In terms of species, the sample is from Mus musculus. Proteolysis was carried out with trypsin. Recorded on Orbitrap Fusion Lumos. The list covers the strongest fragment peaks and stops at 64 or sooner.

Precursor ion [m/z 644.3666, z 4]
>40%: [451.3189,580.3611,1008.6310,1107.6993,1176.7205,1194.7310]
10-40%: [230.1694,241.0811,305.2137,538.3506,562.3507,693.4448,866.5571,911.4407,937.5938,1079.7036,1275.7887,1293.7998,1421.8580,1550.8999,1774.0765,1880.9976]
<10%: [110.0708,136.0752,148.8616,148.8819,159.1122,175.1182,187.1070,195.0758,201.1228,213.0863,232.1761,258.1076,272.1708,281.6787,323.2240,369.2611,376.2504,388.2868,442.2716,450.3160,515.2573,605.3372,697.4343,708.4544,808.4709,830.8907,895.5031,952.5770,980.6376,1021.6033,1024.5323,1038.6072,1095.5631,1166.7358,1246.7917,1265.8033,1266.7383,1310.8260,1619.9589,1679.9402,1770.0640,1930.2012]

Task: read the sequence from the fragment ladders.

The precursor, m/z 644.3666 with charge state 4+, has neutral mass 2573.437 Da.

y series, read from the C-terminus, beginning at water plus a proton (19.018):
y1 451.3189: +432.3011 = K(+304.21)
y2 580.3611: +129.0422 = E
y3 693.4448: +113.0837 = L/I
y4 808.4709: +115.0261 = D
y5 895.5031: +87.0322 = S
Step from the last y ion to MH+: 1678.94 = unidentified residues

b series read N-terminus first; origin at a proton (1.007):
b2 866.5571: +865.5498 = a gap that may be E + K(+304.21), after taking off the terminal +304.21 (this step gives no order)
b3 937.5938: +71.0367 = A
b4 1008.6310: +71.0372 = A
b5 1107.6993: +99.0683 = V
b6 1194.7310: +87.0317 = S
b7 1293.7998: +99.0688 = V
b8 1421.8580: +128.0582 = Q
b9 1550.8999: +129.0419 = E
b10 1679.9402: +129.0403 = E

That gives <gap 865.5498>AAVSVQEESDLEK(+304.21); these steps do not settle the rest. I and L are not distinguished.

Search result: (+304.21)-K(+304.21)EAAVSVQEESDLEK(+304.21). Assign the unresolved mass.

- (+304.21)-K(+304.21)E: calculated 865.552, observed 865.5498
Calculated mass 2573.437 Da; observed 2573.437 Da.

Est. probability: 99%
Annotated peaks:
m/z 159.1122: internal VS-28
m/z 187.1070: internal VS
m/z 258.1076: internal QE
m/z 281.6787: y2-18^2
m/z 305.2137: cleaved tag
m/z 369.2611: b1^2
m/z 451.3189: y1
m/z 562.3507: y2-18
m/z 580.3611: y2
m/z 693.4448: y3
m/z 808.4709: y4
m/z 866.5571: b2
m/z 895.5031: y5
m/z 937.5938: b3
m/z 980.6376: a4
m/z 1008.6310: b4
m/z 1079.7036: a5
m/z 1107.6993: b5
m/z 1166.7358: a6
m/z 1176.7205: b6-18
m/z 1194.7310: b6
m/z 1265.8033: a7
m/z 1275.7887: b7-18
m/z 1293.7998: b7
m/z 1421.8580: b8
m/z 1550.8999: b9
m/z 1679.9402: b10